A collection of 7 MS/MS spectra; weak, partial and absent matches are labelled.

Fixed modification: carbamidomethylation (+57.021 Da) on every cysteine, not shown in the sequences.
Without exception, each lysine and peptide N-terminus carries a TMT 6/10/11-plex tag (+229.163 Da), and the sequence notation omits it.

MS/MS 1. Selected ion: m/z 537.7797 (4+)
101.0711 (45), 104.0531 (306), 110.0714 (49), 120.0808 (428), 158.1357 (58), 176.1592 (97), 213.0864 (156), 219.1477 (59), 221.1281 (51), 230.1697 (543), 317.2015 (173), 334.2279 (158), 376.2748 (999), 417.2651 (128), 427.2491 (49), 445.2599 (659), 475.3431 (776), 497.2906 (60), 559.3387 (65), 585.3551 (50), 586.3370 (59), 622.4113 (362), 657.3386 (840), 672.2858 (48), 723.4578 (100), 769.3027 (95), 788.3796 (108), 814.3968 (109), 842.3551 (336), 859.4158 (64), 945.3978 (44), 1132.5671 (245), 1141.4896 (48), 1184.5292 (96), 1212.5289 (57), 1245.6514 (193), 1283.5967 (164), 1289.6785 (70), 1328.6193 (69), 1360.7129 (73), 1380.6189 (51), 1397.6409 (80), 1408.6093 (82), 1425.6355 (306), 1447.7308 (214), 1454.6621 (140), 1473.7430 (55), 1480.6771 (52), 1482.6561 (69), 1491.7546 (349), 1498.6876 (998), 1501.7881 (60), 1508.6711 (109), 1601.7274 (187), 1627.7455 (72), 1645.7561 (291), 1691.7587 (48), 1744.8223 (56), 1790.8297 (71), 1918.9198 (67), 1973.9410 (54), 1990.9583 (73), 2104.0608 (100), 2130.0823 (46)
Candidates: unknown

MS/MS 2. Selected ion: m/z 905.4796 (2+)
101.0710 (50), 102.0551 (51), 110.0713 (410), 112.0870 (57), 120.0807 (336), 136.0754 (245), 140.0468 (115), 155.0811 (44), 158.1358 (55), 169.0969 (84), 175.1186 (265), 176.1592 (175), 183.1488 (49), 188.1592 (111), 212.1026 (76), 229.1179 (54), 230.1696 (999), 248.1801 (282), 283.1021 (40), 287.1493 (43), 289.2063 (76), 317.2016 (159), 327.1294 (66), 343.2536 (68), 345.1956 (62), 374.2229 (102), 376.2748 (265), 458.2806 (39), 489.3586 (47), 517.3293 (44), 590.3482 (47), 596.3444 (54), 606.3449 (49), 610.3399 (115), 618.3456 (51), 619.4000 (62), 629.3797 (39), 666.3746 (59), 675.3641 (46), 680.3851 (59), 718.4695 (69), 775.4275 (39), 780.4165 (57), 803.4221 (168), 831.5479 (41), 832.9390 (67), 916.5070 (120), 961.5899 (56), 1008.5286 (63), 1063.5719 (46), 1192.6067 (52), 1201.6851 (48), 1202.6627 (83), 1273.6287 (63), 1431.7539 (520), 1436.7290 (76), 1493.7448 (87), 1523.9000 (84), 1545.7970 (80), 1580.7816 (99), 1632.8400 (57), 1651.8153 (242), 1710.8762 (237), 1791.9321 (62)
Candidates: {"SGPFGQIFRPDNFV": "confident, 99%"}
Labelled peaks: [(1192.6067, "y(10)+"), (1436.7290, "y(12)+"), (1493.7448, "y(13)+"), (317.2016, "b(1)+"), (374.2229, "b(2)+"), (618.3456, "b(4)+"), (675.3641, "b(5)+"), (803.4221, "b(6)+"), (916.5070, "b(7)+"), (1063.5719, "b(8)+"), (610.3399, "b(9)++"), (1431.7539, "b(11)+"), (1545.7970, "b(12)+"), (289.2063, "a(1)+"), (590.3482, "a(4)+"), (775.4275, "a(6)+"), (327.1294, "internal-PDN"), (101.0710, "imm(Q)"), (112.0870, "imm(R-NH3)"), (120.0807, "imm(F)"), (230.1696, "cleaved tag")]

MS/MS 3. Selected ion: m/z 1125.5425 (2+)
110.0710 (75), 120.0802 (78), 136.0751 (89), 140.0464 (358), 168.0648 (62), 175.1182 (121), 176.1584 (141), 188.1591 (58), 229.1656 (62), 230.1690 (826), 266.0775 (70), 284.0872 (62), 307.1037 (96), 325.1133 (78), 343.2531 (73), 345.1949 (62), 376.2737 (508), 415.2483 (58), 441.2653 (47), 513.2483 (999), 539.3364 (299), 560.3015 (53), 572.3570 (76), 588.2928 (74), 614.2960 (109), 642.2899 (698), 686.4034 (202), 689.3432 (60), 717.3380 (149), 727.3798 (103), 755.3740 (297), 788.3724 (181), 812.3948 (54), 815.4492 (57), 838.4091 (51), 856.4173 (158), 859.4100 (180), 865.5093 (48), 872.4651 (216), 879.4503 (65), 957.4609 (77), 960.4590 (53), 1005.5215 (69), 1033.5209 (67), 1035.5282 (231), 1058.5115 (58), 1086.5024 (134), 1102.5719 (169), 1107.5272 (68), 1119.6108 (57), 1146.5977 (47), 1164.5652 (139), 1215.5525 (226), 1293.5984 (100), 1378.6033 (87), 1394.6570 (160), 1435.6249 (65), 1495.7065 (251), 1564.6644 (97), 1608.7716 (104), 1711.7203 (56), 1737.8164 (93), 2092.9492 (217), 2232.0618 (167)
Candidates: {"N(-nh3)ADEITTEEYGEFYK": "tentative, 50%", "anything else": "tentative, 50%"}
Labelled peaks: [(376.2737, "y(1)+"), (539.3364, "y(2)+"), (686.4034, "y(3)+"), (815.4492, "y(4)+"), (872.4651, "y(5)+"), (1035.5282, "y(6)+"), (1164.5652, "y(7)+"), (1293.5984, "y(8)+"), (1394.6570, "y(9)+"), (1495.7065, "y(10)+"), (1608.7716, "y(11)+"), (1737.8164, "y(12)+"), (513.2483, "b(3)+"), (642.2899, "b(4)+"), (755.3740, "b(5)+"), (856.4173, "b(6)+"), (957.4609, "b(7)+"), (1086.5024, "b(8)+"), (1215.5525, "b(9)+"), (1378.6033, "b(10)+"), (1435.6249, "b(11)+"), (1564.6644, "b(12)+"), (1711.7203, "b(13)+"), (838.4091, "b(6)-H2O+"), (614.2960, "a(4)+"), (727.3798, "a(5)+"), (1058.5115, "a(8)+"), (120.0802, "imm(F)"), (136.0751, "imm(Y)"), (230.1690, "cleaved tag")]

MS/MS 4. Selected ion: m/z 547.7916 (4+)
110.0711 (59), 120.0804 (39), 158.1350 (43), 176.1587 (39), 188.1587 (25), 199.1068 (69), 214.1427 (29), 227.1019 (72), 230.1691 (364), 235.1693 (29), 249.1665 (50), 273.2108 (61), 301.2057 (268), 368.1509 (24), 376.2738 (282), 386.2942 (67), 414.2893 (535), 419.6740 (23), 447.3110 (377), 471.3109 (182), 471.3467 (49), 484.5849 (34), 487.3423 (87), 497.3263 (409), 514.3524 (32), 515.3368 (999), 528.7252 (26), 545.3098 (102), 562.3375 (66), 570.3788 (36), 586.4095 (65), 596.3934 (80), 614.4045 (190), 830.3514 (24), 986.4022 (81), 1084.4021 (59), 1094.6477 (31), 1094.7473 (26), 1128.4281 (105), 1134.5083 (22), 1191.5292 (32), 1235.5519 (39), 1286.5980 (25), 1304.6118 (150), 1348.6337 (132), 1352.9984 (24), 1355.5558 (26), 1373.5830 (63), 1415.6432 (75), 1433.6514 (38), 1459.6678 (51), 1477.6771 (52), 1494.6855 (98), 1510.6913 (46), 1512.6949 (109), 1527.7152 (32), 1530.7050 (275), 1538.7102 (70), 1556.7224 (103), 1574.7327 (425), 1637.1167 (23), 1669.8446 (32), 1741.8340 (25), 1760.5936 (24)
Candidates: {"ALTVPELTQQMFDAK, carrying a potassium ion in place of a proton (+37.956 Da) at an undetermined site": "fairly confident, 90%"}
Labelled peaks: [(376.2738, "y(1)+"), (447.3110, "y(2)+"), (1134.5083, "y(7)+"), (1235.5519, "y(8)+"), (1477.6771, "y(10)+"), (1574.7327, "y(11)+"), (301.2057, "b(1)+"), (414.2893, "b(2)+"), (515.3368, "b(3)+"), (614.4045, "b(4)+"), (1741.8340, "b(13)+"), (1459.6678, "y(10)-H2O+"), (1556.7224, "y(11)-H2O+"), (497.3263, "b(3)-H2O+"), (596.3934, "b(4)-H2O+"), (273.2108, "a(1)+"), (386.2942, "a(2)+"), (487.3423, "a(3)+"), (586.4095, "a(4)+"), (199.1068, "internal-PE-CO"), (227.1019, "internal-PE"), (120.0804, "imm(F)"), (230.1691, "cleaved tag")]

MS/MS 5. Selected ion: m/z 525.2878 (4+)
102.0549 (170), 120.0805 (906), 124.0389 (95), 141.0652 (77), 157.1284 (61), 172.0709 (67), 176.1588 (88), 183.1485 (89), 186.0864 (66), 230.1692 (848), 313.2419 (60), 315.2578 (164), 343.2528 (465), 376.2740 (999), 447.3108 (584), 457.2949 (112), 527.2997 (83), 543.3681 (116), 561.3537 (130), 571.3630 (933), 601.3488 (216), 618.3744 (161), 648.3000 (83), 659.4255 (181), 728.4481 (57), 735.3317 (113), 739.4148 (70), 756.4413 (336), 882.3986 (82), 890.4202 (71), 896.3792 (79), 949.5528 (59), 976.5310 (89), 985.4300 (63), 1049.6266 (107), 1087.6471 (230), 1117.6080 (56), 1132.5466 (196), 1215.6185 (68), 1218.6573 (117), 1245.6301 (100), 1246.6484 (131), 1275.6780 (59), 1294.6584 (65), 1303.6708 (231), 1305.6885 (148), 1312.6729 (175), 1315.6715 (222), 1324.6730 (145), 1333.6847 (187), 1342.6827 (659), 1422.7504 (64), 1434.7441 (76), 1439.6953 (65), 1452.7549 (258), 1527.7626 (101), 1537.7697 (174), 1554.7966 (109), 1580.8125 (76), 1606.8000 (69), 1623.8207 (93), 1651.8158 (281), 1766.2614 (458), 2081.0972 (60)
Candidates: {"IVEANPLLESFGNAK, carrying a calcium ion in place of two protons (+37.947 Da) at an undetermined site": "fairly confident, 90%"}
Labelled peaks: [(376.2740, "y(1)+"), (447.3108, "y(2)+"), (561.3537, "y(3)+"), (618.3744, "y(4)+"), (1132.5466, "y(8)+"), (1245.6301, "y(9)+"), (1342.6827, "y(10)+"), (1527.7626, "y(12)+"), (343.2528, "b(1)+"), (571.3630, "b(3)+"), (756.4413, "b(5)+"), (1246.6484, "b(9)+"), (1333.6847, "b(10)+"), (1537.7697, "b(12)+"), (1651.8158, "b(13)+"), (601.3488, "y(4)-NH3+"), (1324.6730, "y(10)-H2O+"), (1439.6953, "y(11)-NH3+"), (739.4148, "b(5)-NH3+"), (949.5528, "b(7)-NH3+"), (1315.6715, "b(10)-H2O+"), (315.2578, "a(1)+"), (543.3681, "a(3)+"), (728.4481, "a(5)+"), (1218.6573, "a(9)+"), (1305.6885, "a(10)+"), (1623.8207, "a(13)+"), (172.0709, "internal-GN"), (186.0864, "internal-AN"), (102.0549, "imm(E)"), (120.0805, "imm(F)"), (230.1692, "cleaved tag")]

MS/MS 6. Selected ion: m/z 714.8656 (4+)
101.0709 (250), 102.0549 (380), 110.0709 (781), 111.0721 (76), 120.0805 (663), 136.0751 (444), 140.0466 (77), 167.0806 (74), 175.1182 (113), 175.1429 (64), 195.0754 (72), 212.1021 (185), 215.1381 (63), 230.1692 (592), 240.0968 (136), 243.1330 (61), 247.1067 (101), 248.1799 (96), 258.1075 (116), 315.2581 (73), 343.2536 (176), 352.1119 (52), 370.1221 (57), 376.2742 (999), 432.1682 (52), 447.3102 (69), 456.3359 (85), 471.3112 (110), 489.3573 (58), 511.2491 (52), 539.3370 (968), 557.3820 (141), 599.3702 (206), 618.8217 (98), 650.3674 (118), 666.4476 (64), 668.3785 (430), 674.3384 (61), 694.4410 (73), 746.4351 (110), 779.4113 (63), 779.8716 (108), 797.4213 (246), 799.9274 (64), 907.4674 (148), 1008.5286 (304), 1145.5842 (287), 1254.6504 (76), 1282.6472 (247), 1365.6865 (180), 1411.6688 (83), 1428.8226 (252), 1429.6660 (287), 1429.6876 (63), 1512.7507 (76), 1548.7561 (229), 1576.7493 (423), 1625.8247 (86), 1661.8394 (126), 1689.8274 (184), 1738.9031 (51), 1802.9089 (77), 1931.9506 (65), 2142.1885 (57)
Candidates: {"LQQFFN(deam)HHM(ox)FILEQEEYK": "fairly confident, 95%"}
Labelled peaks: [(376.2742, "y(1)+"), (539.3370, "y(2)+"), (668.3785, "y(3)+"), (797.4213, "y(4)+"), (343.2536, "b(1)+"), (471.3112, "b(2)+"), (599.3702, "b(3)+"), (746.4351, "b(4)+"), (1008.5286, "b(6)+"), (1145.5842, "b(7)+"), (1282.6472, "b(8)+"), (1429.6876, "b(9)+"), (1576.7493, "b(10)+"), (1689.8274, "b(11)+"), (1802.9089, "b(12)+"), (1931.9506, "b(13)+"), (650.3674, "y(3)-H2O+"), (779.4113, "y(4)-H2O+"), (907.4674, "y(5)-H2O+"), (1365.6865, "b(9)-CH4SO+"), (1411.6688, "b(9)-H2O+"), (1512.7507, "b(10)-CH4SO+"), (779.8716, "b(10)-H2O++"), (1625.8247, "b(11)-CH4SO+"), (315.2581, "a(1)+"), (1254.6504, "a(8)+"), (1548.7561, "a(10)+"), (1661.8394, "a(11)+"), (215.1381, "internal-LE-CO"), (240.0968, "internal-EQ-H2O"), (243.1330, "internal-LE"), (258.1075, "internal-EQ"), (432.1682, "internal-HM(ox)F"), (101.0709, "imm(Q)"), (102.0549, "imm(E)"), (110.0709, "imm(H)"), (120.0805, "imm(F)"), (136.0751, "imm(Y)"), (230.1692, "cleaved tag")]

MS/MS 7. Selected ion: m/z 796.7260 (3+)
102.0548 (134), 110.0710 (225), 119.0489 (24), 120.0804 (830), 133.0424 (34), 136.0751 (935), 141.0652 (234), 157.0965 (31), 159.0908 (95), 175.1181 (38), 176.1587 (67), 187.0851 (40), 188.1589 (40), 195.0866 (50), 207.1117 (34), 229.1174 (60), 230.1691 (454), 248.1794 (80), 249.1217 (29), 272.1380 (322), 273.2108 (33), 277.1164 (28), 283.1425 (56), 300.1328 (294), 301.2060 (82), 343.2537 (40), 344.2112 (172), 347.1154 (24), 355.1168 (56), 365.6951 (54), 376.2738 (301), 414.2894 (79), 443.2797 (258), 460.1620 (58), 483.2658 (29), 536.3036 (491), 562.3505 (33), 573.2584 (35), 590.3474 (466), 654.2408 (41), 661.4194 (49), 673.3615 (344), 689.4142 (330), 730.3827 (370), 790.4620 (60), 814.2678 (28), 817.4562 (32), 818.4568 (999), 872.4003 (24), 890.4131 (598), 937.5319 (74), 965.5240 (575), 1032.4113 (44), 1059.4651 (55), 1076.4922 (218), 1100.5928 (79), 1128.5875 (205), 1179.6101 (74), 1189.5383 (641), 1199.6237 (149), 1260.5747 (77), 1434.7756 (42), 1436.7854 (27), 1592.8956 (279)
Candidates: {"NVFVEFYAP(ox)WCGHCK": "leaning, 75%", "anything else": "doubtful, 25%"}
Labelled peaks: [(376.2738, "y(1)+"), (536.3036, "y(2)+"), (673.3615, "y(3)+"), (730.3827, "y(4)+"), (365.6951, "y(4)++"), (890.4131, "y(5)+"), (1076.4922, "y(6)+"), (1189.5383, "y(7)+"), (1260.5747, "y(8)+"), (344.2112, "b(1)+"), (443.2797, "b(2)+"), (590.3474, "b(3)+"), (689.4142, "b(4)+"), (818.4568, "b(5)+"), (965.5240, "b(6)+"), (1128.5875, "b(7)+"), (1199.6237, "b(8)+"), (1059.4651, "y(6)-NH3+"), (562.3505, "a(3)+"), (661.4194, "a(4)+"), (790.4620, "a(5)+"), (937.5319, "a(6)+"), (1100.5928, "a(7)+"), (195.0866, "internal-GH"), (229.1174, "internal-VE"), (249.1217, "internal-EF-CO"), (272.1380, "internal-P(ox)W-CO"), (277.1164, "internal-EF"), (300.1328, "internal-P(ox)W"), (347.1154, "internal-WC"), (355.1168, "internal-CGH"), (460.1620, "internal-P(ox)WC"), (654.2408, "internal-P(ox)WCGH"), (814.2678, "internal-P(ox)WCGHC"), (102.0548, "imm(E)"), (110.0710, "imm(H)"), (120.0804, "imm(F)"), (133.0424, "imm(C(cam))"), (136.0751, "imm(Y)"), (159.0908, "imm(W)"), (230.1691, "cleaved tag")]

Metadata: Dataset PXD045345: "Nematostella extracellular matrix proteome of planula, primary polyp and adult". The biological source of the sample is Nematostella vectensis. Digestion protease: trypsin. Measurements were performed with Q Exactive as the instrument.